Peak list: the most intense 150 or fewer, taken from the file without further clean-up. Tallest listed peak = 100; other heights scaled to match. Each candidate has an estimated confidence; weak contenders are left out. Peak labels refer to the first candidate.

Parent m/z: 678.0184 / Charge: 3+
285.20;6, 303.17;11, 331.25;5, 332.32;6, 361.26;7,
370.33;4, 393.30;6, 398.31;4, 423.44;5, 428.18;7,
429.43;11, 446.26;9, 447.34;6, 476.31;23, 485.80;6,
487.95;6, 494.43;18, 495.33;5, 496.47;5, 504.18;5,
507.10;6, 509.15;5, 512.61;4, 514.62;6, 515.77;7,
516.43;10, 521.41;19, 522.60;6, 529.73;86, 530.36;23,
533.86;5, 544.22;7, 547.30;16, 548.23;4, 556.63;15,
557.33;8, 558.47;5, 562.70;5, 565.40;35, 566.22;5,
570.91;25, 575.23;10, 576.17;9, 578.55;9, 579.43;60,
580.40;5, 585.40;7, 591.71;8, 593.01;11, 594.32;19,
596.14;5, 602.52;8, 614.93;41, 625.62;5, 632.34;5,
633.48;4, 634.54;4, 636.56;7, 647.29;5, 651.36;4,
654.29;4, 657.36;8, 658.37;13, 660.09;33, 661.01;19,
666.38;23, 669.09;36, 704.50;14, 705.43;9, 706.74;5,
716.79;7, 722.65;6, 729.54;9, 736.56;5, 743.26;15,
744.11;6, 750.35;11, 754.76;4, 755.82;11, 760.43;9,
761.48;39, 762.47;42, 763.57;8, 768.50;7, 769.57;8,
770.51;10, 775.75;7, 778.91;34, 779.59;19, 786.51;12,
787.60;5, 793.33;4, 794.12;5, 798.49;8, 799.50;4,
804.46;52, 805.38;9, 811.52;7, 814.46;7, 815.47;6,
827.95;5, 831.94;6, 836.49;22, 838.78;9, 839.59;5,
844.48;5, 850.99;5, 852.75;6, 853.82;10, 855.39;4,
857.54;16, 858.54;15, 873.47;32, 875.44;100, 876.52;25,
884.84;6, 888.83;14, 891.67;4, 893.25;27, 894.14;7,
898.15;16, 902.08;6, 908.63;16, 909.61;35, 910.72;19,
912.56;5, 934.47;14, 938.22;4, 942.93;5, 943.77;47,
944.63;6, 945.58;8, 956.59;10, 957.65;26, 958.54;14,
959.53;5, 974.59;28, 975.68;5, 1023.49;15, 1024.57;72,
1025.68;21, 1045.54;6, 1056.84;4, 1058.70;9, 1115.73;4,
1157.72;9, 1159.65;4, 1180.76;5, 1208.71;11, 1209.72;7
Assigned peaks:
mz,ion
303.17,b2
361.26,y3
476.31,y4
494.43,b8²⁺
529.73,b9²⁺
547.30,y5
548.23,y5+i
579.43,b10²⁺
614.93,b11²⁺
647.29,b5
657.36,y6-H2O
658.37,y6-NH3
760.43,b6
778.91,b14²⁺
804.46,y7
805.38,y7+i
836.49,b15²⁺
873.47,b7
875.44,y8
876.52,y8+i
893.25,b16²⁺
934.47,b17-H2O²⁺
943.77,b17²⁺
974.59,y9
975.68,y9+i
1045.54,y10
1058.70,b9
1157.72,b10
1159.65,y11
Peptide: (cam)-MNKTDLINAVAEQADLTK
Confidence: possible, 60%
Other contenders: M(cam)NKTDLINAVAEQADLTK (unlikely, 5%); MNKTD(cam)LINAVAEQADLTK (unlikely, 5%)
Same sequence; the site is what is uncertain.
Neutral mass: 2031.033 Da

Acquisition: Origin (species): Staphylococcus aureus subsp. aureus str. Newman. Protease for the digest: trypsin. Fragmentation was done with CID. Expect fragment mass errors of up to 0.5 m/z.